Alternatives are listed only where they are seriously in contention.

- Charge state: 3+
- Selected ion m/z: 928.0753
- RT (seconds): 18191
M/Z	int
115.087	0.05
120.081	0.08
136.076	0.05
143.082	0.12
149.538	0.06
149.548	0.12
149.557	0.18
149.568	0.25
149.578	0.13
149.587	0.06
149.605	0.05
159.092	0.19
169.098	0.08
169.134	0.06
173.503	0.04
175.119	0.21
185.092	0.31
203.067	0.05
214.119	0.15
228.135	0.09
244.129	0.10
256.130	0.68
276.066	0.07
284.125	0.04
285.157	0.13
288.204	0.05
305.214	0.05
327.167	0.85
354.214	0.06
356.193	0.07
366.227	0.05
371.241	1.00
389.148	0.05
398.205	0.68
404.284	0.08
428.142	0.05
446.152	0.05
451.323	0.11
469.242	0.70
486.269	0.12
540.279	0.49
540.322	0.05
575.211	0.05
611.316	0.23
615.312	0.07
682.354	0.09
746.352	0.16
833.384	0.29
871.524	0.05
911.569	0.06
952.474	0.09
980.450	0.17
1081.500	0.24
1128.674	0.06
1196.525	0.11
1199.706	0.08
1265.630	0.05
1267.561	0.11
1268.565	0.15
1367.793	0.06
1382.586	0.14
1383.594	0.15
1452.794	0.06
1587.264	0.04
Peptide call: (ac)-AAAAAAAAAAGDSDSWDADTFSMEDPVR
Confidence: high, 90%
Other possibilities: nothing close
Error: +7.8 ppm
Order taken from the database: A1-A2, A10-W16, P26-V27
What each peak is: 175.12 (y1+), 371.24 (y3+), 486.27 (y4+), 615.31 (y5+), 746.35 (y6+), 833.38 (y7+), 980.45 (y8+), 1081.50 (y9+), 1196.53 (y10+), 1267.56 (y11+), 1382.59 (y12+), 185.09 (b2+), 256.13 (b3+), 327.17 (b4+), 398.21 (b5+), 469.24 (b6+), 540.28 (b7+), 611.32 (b8+), 682.35 (b9+), 354.21 (y3-NH3+), 228.14 (a3+), 115.09 (int AA-CO), 143.08 (int AA), 203.07 (int DS), 214.12 (int AAA), 285.16 (int AAAA), 389.15 (int DSW), 120.08 (Imm-F), 159.09 (Imm-W), 1268.57 (y11+ isotope), 1383.59 (y12+ isotope)

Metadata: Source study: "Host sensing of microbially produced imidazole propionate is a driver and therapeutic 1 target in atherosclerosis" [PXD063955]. Derived from Mus musculus. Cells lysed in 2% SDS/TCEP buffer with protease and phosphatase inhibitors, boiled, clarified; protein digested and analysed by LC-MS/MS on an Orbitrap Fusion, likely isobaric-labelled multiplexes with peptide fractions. Proteolytic enzyme: trypsin. MS instrument: Orbitrap Fusion | fragmentation: HCD.